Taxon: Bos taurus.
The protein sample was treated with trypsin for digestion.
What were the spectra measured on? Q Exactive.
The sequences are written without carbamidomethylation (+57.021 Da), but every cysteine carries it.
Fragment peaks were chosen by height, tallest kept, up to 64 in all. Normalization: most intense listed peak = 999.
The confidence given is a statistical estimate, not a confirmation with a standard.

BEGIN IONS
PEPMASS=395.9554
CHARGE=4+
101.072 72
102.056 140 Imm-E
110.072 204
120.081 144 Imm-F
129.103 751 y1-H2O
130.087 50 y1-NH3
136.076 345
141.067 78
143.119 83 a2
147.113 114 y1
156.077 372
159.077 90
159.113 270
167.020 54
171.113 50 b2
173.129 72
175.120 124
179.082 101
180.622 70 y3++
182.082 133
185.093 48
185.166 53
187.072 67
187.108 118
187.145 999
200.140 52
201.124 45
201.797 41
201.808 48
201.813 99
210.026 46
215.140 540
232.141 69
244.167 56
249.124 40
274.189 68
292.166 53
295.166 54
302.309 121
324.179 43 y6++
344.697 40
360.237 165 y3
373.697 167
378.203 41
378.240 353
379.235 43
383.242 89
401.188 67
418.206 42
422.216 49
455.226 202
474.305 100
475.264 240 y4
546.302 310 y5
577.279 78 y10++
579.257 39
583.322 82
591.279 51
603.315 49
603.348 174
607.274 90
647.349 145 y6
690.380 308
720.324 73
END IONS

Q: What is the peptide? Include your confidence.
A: LGEKFEETTADGRK (prob. 0.99)

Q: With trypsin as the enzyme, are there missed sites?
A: 2 found, after K4 and R13.

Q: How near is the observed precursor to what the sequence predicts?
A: The calculated m/z comes out at 395.9533, for an error of +5.2 ppm.

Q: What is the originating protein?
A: Fatty acid-binding protein 5 (FABP5, P55052), residues 69 to 82.

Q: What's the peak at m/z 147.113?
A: For m/z 147.113, the assignment is y1: the last residue (K), charge 1+.